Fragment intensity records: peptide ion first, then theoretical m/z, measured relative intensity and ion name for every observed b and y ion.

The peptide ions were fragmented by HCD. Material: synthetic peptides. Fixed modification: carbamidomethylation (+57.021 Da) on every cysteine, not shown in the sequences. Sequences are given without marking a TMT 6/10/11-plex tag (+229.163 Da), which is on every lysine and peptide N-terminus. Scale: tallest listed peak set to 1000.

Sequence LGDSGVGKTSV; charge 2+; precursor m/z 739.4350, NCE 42
205.118:20 <y(2)>
343.254:400 <b(1)>
400.276:160 <b(2)>
515.303:1000 <b(3)>
586.856:110 <b(8)++>
602.335:170 <b(4)>
637.379:60 <b(9)++>
659.356:280 <b(5)>
663.424:90 <y(4)>
680.895:60 <b(10)++>
720.445:340 <y(5)>
758.425:190 <b(6)>
815.446:140 <b(7)>
819.514:80 <y(6)>
876.535:110 <y(7)>
963.567:280 <y(8)>
1078.594:30 <y(9)>
1135.616:150 <y(10)>

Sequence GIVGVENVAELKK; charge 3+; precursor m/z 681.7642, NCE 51
287.192:1000 <b(1)>
376.276:340 <y(1)>
400.276:810 <b(2)>
423.812:20 <y(3)++>
499.344:400 <b(3)>
523.852:10 <y(5)++>
556.366:890 <b(4)>
655.434:300 <b(5)>
733.534:50 <y(2)>
784.477:250 <b(6)>
846.618:30 <y(3)>
898.520:210 <b(7)>
975.660:20 <y(4)>
997.588:40 <b(8)>
1046.697:30 <y(5)>
1068.625:20 <b(9)>
1197.668:10 <b(10)>

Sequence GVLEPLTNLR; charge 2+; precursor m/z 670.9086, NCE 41
175.119:520 <y(1)>
287.192:300 <b(1)>
288.203:100 <y(2)>
386.260:400 <b(2)>
402.246:40 <y(3)>
499.344:360 <b(3)>
503.294:40 <y(4)>
616.378:100 <y(5)>
628.387:1000 <b(4)>
713.430:550 <y(6)>
725.440:100 <b(5)>
838.524:110 <b(6)>
842.473:60 <y(7)>
939.571:40 <b(7)>
955.557:120 <y(8)>
1053.614:50 <b(8)>
1054.625:70 <y(9)>

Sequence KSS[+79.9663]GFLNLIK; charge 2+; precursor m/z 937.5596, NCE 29
376.276:1000 <y(1)>
489.360:260 <y(2)>
587.428:380 <b(1)>
602.444:130 <y(3)>
636.841:40 <b(7)++>
674.460:100 <b(2)>
693.383:60 <b(8)++>
716.487:160 <y(4)>
749.925:70 <b(9)++>
829.571:110 <y(5)>
976.639:40 <y(6)>
1033.661:370 <y(7)>
1045.548:40 <b(5)>
1158.632:40 <b(6)>
1272.675:50 <b(7)>
1385.759:40 <b(8)>
1498.844:90 <b(9)>

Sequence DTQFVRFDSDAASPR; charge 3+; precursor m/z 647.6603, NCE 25
175.119:70 <y(1)>
272.172:50 <y(2)>
345.197:110 <b(1)>
359.204:40 <y(3)>
430.241:20 <y(4)>
488.774:130 <b(6)++>
501.278:640 <y(5)>
574.303:50 <b(3)>
619.822:560 <b(8)++>
703.337:280 <y(7)>
720.852:1000 <b(10)++>
756.370:40 <b(11)++>
791.889:80 <b(12)++>
798.892:140 <y(14)++>
818.364:50 <y(8)>
835.405:180 <b(13)++>
965.432:50 <y(9)>